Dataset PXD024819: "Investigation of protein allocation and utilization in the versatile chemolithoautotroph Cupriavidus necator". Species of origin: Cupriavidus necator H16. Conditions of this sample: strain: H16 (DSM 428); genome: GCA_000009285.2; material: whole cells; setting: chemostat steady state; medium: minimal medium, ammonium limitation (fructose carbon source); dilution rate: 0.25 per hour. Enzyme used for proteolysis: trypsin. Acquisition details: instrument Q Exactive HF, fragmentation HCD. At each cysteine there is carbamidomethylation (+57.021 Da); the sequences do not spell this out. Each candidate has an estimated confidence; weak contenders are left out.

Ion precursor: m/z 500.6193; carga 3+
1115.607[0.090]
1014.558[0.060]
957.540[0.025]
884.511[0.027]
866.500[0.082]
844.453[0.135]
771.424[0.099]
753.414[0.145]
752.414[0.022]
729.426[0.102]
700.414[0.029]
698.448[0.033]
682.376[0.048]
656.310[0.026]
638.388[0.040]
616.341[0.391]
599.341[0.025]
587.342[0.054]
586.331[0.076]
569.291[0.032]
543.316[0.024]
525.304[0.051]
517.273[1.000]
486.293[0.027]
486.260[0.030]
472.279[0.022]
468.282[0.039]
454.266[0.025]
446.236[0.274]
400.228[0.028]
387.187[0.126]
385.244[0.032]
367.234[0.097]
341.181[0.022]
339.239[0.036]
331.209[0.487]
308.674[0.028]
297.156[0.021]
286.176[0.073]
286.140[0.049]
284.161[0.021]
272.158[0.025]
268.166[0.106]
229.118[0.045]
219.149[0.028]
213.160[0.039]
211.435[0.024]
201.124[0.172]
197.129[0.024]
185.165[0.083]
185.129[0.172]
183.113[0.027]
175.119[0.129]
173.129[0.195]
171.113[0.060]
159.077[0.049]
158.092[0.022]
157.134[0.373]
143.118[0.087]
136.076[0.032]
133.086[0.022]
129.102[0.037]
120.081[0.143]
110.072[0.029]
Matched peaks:
int(GL-CO): 143.118
a2: 157.134
y1-NH3: 158.092
int(TG): 159.077
int(GL): 171.113
int(TV-CO): 173.129
y1: 175.119
int(TV-H2O): 183.113
b2: 185.129
int(LV-CO): 185.165
int(TV): 201.124
int(LV): 213.160
int(LD): 229.118
b3-H2O: 268.166
int(GLD): 286.140
b3: 286.176
y6++: 308.674
y3: 331.209
b4-H2O: 367.234
b4: 385.244
int(TGLD): 387.187
y4: 446.236
b5-H2O: 468.282
b5: 486.293
y5: 517.273
b6-H2O: 525.304
b6: 543.316
y6: 616.341
b7-H2O: 638.388
y7: 729.426
b8-H2O: 753.414
b8: 771.424
y8: 844.453
b9-H2O: 866.500
b9: 884.511
y9: 957.540
y10: 1014.558
y11: 1115.607
Sequence: ALTVTGLDLVADGVR [high, 99%]
Mods: none
Precursor mass error: +0.4 ppm
Bond coverage: 12 of 14
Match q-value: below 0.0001
Precursor neutral mass: 1498.836 Da